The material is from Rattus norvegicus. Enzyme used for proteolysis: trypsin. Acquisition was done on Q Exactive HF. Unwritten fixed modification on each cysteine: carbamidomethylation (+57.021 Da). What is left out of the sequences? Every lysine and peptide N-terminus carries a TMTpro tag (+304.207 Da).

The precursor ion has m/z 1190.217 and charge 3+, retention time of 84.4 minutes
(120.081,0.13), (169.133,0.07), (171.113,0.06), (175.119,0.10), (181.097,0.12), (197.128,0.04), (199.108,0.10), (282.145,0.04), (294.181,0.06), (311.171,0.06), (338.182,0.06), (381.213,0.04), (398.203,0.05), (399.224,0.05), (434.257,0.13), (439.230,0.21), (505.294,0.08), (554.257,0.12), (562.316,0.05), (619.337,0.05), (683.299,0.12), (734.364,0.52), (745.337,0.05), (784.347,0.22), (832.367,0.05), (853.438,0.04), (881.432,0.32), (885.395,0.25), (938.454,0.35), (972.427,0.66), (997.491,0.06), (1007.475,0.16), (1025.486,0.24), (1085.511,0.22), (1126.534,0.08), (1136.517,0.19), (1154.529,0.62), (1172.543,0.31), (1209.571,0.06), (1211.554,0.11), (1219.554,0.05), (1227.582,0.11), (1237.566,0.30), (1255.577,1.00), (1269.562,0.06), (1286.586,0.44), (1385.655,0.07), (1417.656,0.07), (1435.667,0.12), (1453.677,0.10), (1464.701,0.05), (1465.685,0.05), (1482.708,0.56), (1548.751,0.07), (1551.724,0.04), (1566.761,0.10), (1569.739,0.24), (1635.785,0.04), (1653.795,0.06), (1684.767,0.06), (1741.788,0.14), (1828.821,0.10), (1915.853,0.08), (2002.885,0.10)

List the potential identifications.
EAGGDFGSETPTLSSSGDSPVNSLSTTEDTYR
Confidence: near certain

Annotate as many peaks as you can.
120.081 Imm-F
169.133 internal-PV-CO
171.113 internal-TP-CO
175.119 y1
181.097 internal-TP-H2O
197.128 internal-PV
199.108 internal-TP
311.171 internal-PVN
338.182 y2
398.203 internal-SPVN
399.224 internal-PTLS
434.257 b1
439.230 y3
505.294 b2
554.257 y4
562.316 b3
619.337 b4
683.299 y5
734.364 b5
784.347 y6
853.438 a6
881.432 b6
885.395 y7
938.454 b7
972.427 y8
997.491 a8
1007.475 b8-H2O
1025.486 b8
1085.511 y9
1126.534 a9
1136.517 b9-H2O
1154.529 b9
1172.543 y10
1227.582 a10
1237.566 b10-H2O
1255.577 b10
1269.562 y11-NH3
1286.586 y11
1385.655 y12
1435.667 b12-H2O
1453.677 b12
1464.701 y13-H2O
1465.685 y13-NH3
1482.708 y13
1548.751 b13-H2O
1551.724 y14-H2O
1566.761 b13
1569.739 y14
1635.785 b14-H2O
1653.795 b14
1684.767 y15
1741.788 y16
1828.821 y17
1915.853 y18
2002.885 y19

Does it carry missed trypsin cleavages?
None.